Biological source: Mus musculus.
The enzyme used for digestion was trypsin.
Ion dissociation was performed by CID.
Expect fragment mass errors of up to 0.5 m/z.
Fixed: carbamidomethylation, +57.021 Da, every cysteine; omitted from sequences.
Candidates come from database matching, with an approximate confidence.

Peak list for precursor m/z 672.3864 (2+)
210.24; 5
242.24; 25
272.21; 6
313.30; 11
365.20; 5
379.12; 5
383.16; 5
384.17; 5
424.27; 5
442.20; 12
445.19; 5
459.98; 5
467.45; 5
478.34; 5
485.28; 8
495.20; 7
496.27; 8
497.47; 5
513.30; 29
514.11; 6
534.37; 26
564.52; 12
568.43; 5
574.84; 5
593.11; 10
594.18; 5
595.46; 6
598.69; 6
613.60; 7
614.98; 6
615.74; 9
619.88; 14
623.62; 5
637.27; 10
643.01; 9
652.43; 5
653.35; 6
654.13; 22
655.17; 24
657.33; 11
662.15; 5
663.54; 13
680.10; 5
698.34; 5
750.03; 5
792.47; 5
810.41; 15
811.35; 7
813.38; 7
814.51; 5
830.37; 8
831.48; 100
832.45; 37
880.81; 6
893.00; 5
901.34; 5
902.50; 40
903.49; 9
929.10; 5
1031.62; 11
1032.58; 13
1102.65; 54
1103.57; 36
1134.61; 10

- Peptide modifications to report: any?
  Yes, list a heavy SILAC label on K14.

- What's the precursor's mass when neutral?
  (m/z − 1.00728) × 2 = 1342.758 Da.

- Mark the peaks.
  210.24 (y2), 242.24 (b2), 313.30 (b3), 424.27 (b4-H2O), 442.20 (b4), 485.28 (a5), 495.20 (b5-H2O), 496.27 (b5-NH3), 513.30 (b5), 514.11 (b5 isotope), 534.37 (y6), 615.74 (y13 2+), 663.54 (p-H2O 2+), 792.47 (b8-H2O), 810.41 (b8), 811.35 (b8 isotope), 813.38 (y9-H2O), 831.48 (y9), 832.45 (y9 isotope), 902.50 (y10), 903.49 (y10 isotope), 1031.62 (y11), 1102.65 (y12), 1103.57 (y12 isotope), 1134.61 (b12)

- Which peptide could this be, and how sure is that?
  LQAEAPSLGPGLGK[+6.0201] 0.99

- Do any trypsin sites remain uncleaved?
  None.

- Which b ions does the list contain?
  b2, b3, b4, b5, b8 and b12.

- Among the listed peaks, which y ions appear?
  y2, y6, y9, y10, y11, y12 and y13.

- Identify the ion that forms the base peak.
  m/z 831.48 corresponds to y9, i.e. the last 9 residues (PSLGPGLGK), charge 1+.